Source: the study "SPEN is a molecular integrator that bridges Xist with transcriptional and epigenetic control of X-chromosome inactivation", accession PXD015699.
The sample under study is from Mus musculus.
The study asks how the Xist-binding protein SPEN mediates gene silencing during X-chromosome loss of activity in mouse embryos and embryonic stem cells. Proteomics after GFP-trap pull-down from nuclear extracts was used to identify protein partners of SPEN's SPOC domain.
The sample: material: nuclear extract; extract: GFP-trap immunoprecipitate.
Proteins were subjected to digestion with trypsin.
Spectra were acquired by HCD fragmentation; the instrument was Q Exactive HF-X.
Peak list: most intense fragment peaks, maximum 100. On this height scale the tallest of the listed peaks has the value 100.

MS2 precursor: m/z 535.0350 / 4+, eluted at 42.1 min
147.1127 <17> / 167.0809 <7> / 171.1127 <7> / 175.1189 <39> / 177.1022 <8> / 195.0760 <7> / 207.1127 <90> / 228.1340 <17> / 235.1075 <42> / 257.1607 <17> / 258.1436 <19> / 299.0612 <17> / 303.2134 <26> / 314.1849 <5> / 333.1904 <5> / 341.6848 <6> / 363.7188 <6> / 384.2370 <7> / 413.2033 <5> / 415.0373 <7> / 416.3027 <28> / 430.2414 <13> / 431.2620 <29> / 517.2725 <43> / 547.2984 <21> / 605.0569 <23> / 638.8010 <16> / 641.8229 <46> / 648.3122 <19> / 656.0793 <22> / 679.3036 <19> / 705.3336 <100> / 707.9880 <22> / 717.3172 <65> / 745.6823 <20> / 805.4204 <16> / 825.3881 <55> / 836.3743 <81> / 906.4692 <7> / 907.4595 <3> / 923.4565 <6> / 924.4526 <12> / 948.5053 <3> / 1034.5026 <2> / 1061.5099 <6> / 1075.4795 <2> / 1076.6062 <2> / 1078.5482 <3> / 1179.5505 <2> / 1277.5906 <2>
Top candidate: LRNYYDVHKELFQGVQK
How sure: secure
Alternative assignments: none
Calculated monoisotopic mass: 2136.1116 Da | Matched intensity: 19% | Cleavages seen: 8 of 16 | Source protein: Protein regulator of cytokinesis 1 (Prc1, Q99K43) | Protein's organism: Mus musculus | Measured neutral mass: 2136.111 Da
Fragment annotation: 147.1127 (y1), 257.1607 (y2-H2O), 258.1436 (y2-NH3), 384.2370 (b3), 413.2033 (b6++), 431.2620 (y4), 547.2984 (b4), 825.3881 (b6), 923.4565 (b15-NH3++), 924.4526 (b7), 948.5053 (y8), 1061.5099 (b8), 1076.6062 (y9)
Probable second peptide in the scan: SFMGMSSAPR, 2+, precursor 535.74. Ions: 175.1189 (y1), 235.1075 (b2), 430.2414 (y4), 517.2725 (y5), 648.3122 (y6), 705.3336 (y7), 836.3743 (y8)